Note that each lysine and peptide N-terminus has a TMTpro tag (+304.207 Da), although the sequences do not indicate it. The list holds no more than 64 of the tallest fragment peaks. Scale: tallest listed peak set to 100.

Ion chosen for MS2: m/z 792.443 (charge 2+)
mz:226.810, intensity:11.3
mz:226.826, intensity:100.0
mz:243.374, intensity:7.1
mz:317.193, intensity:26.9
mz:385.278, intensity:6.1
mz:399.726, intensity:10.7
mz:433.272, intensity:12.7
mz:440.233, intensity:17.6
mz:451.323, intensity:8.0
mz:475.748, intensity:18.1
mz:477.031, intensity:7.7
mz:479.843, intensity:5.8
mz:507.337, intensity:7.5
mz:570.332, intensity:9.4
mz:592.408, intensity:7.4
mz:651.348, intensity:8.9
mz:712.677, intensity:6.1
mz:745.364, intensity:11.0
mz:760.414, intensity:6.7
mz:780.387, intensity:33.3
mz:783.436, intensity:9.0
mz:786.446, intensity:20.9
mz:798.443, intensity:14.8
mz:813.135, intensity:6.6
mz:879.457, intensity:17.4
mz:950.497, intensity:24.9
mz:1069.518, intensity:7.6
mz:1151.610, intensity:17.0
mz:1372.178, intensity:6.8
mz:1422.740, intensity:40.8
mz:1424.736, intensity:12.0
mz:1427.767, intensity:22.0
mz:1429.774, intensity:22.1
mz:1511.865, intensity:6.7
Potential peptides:
1. QHLDIQLDAAR - good, 90%
PTMs: only the fixed ones
Monoisotopic mass: 1582.8752 Da
Bond coverage: 4 of 10
Protein: Lipid-A-disaccharide synthase (lpxB, Q6MMX5)
Location: 207-217
Taxon: Bdellovibrio bacteriovorus
Measured neutral mass: 1582.871 Da
Residues whose order the peaks leave open: L3-D4, I5-D8, A9-R11
Annotated peaks: 317.193: y3, 433.272: b1, 570.332: b2, 783.436: parent-H2O++, 786.446: y7, 798.443: b4, 1151.610: y10

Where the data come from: Sampled organism(s): Bdellovibrio bacteriovorus HD100. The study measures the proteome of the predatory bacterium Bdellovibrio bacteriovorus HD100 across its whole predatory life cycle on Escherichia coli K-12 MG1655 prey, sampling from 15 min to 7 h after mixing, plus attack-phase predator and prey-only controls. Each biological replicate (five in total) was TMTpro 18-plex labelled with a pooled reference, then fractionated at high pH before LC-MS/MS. Peptides were produced with trypsin as the protease. The instrument was Orbitrap Fusion Lumos.